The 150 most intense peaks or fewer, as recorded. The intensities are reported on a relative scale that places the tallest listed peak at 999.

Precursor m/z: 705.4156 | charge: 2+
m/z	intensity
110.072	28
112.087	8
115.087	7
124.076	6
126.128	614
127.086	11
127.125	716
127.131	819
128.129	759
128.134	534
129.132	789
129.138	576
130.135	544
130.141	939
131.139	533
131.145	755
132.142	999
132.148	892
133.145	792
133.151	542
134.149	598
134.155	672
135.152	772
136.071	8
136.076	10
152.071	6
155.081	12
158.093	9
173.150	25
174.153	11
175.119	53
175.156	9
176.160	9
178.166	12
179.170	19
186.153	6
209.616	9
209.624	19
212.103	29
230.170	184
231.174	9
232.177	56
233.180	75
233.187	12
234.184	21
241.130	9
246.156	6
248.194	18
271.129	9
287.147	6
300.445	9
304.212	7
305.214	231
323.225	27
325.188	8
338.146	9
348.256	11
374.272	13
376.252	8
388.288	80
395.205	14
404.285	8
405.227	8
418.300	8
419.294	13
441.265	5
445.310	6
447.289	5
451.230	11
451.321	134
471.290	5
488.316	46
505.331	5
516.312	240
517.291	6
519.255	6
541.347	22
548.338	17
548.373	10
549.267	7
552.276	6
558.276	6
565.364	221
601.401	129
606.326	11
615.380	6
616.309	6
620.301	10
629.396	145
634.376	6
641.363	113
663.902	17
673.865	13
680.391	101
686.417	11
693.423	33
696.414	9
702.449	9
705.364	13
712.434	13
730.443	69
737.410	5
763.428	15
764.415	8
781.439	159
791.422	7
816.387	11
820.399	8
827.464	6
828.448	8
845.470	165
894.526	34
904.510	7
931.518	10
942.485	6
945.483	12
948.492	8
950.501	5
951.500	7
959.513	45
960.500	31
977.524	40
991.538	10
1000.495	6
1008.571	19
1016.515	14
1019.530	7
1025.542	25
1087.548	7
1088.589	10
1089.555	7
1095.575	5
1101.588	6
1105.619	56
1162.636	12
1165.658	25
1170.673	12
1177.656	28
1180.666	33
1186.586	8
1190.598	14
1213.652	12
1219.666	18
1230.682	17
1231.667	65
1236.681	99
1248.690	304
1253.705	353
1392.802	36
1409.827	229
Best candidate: [+304.2071]-PNITDNK[+304.2071]
Reliability: very strong
PTMs: a TMTpro tag on the N-terminus and a TMTpro tag on K7
Chemical formula: C49[13C]14H106N12[15N]4O19
Theoretical neutral mass: 1408.8171 Da
Explained intensity: 85%
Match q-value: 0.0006
Taxon: Homo sapiens
Precursor neutral mass: 1408.817 Da
Residues whose order the peaks leave open: none
Annotated peaks:
y1	451.321
y2	565.364
y3	680.391
y4	781.439
y5	894.526
y6	1008.571
b2	516.312
b3	629.396
b4	730.443
b5	845.470
b6	959.513
y2-NH3	548.338
y4-H2O	763.428
y4-NH3	764.415
y6-NH3	991.538
b4-H2O	712.434
b5-H2O	827.464
b5-NH3	828.448
b6-NH3	942.485
a1	374.272
a2	488.316
a3	601.401
a4	702.449
a6	931.518
precursor-H2O++	696.414
precursor	1409.827
tag ion	305.214
reporter	126.128
reporter	127.125
reporter	127.131
reporter	128.129
reporter	128.134
reporter	129.132
reporter	129.138
reporter	130.135
reporter	130.141
reporter	131.139
reporter	131.145
reporter	132.142
reporter	132.148
reporter	133.145
reporter	133.151
reporter	134.149
reporter	134.155
reporter	135.152

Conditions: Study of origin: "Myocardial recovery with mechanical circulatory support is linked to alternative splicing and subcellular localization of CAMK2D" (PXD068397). The biological source of the sample is Homo sapiens. The protein sample was treated with trypsin for digestion. The instrument used was Q Exactive HF-X. Peaks come from MaxQuant's processed lists, in which most multiply charged fragments are given as 1+.